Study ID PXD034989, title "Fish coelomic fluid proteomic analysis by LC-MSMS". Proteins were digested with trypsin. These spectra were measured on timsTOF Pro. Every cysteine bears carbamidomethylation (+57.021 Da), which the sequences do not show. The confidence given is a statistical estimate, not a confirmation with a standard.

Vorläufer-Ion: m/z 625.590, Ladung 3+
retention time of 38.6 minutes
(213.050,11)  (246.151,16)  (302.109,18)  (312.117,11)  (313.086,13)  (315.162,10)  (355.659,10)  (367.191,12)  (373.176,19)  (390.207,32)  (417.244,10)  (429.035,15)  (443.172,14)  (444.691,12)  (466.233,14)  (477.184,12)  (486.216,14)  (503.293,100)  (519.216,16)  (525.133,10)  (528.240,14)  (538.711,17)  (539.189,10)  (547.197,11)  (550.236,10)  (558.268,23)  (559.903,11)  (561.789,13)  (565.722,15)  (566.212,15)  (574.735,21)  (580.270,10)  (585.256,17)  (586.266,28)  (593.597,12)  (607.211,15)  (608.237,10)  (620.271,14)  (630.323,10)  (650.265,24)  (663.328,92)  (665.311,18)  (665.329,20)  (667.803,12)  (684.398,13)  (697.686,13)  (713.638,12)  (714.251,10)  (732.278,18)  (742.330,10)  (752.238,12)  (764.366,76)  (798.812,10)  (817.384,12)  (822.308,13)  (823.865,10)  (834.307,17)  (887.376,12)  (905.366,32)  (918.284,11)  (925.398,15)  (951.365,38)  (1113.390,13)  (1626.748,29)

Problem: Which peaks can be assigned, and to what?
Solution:
* 246.151 = y2
* 390.207 = y4
* 503.293 = y5
* 663.328 = y6
* 764.366 = y7
* 315.162 = b3
* 519.216 = b5
* 650.265 = b6
* 951.365 = b8
* 373.176 = y4-NH3
* 586.266 = b6-CH4SO
* 547.197 = b9-H2O(2+)

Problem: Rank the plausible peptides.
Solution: AKDGM(ox)MWDCTCIGSAR (prob. 85%); else AKDGMM(ox)WDCTCIGSAR (prob. 10%)
Positional isomers that this scan does not fully resolve.